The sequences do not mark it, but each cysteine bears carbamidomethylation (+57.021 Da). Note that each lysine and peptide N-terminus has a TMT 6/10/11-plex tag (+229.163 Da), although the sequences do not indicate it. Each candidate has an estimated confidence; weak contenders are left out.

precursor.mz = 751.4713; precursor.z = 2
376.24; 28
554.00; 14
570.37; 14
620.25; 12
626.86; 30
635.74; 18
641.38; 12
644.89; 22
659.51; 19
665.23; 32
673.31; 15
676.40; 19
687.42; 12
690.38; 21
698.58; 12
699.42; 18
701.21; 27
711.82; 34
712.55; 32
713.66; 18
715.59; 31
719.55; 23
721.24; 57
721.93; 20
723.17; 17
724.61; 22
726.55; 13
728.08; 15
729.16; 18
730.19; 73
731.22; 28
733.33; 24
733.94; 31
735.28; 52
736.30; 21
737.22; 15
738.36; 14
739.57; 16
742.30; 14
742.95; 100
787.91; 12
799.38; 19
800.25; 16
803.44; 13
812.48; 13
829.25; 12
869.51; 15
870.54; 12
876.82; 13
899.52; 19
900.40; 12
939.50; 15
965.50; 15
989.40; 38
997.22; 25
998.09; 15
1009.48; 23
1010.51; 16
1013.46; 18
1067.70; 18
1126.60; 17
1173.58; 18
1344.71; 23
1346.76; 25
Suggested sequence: VQLELSQVK
How sure: 99%
Matched intensity: 19%
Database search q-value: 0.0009
From protein: Myosin, heavy polypeptide 13, skeletal muscle (Myh13, B1AR69)
Stretches of unproven order: Q2-L3, Q7-V8
Explained peaks:
376.24	y1
690.38	y4
803.44	y5
1173.58	y8
570.37	b3
699.42	b4
812.48	b5
899.52	b6
1126.60	b8
742.95	p-18^2
900.40	b6+i

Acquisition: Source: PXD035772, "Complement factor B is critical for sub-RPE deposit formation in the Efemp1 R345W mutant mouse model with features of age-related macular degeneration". Sample source (organism): Mus musculus. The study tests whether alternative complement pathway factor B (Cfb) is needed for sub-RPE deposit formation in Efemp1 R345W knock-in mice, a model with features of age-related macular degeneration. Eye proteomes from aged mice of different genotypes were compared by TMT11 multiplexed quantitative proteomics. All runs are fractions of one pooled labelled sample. Digestion was done with trypsin. Acquisition: CID on Orbitrap Fusion Lumos. The fragment scans are low resolution (about ±0.5 m/z).